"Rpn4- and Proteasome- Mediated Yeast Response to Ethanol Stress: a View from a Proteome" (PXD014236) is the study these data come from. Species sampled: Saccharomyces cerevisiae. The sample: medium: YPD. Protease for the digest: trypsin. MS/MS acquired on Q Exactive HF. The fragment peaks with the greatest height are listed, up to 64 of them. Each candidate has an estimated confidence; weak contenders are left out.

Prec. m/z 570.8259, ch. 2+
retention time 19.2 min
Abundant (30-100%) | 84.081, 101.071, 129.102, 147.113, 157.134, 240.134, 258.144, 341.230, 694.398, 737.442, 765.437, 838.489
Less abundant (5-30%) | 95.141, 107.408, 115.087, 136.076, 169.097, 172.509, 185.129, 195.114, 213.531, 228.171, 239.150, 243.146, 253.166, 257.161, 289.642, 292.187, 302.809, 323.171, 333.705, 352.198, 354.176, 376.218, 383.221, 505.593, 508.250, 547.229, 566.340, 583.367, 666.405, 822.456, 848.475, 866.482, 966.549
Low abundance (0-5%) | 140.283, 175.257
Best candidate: AIRPAGQATQK, confident
PTMs: none; Formula: C48H85N17O15; Error: -3.4 ppm; Cleavages seen: 7 of 10; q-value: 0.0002; Precursor neutral mass: 1139.637 Da; Residues whose order the peaks leave open: A1-I2, P4-G6
Peaks accounted for: y1+ = 147.113; y3+ = 376.218; b2+ = 185.129; b3+ = 341.230; b6+ = 566.340; b7+ = 694.398; b8+ = 765.437; b8++ = 383.221; b9+ = 866.482; y1-H2O+ = 129.102; y2-H2O+ = 257.161; y2-NH3+ = 258.144; b9-H2O+ = 848.475; a2+ = 157.134; a7+ = 666.405; a8+ = 737.442; a9+ = 838.489; PAGQ internal = 354.176; imm(K-NH3) = 84.081; imm(Q) = 101.071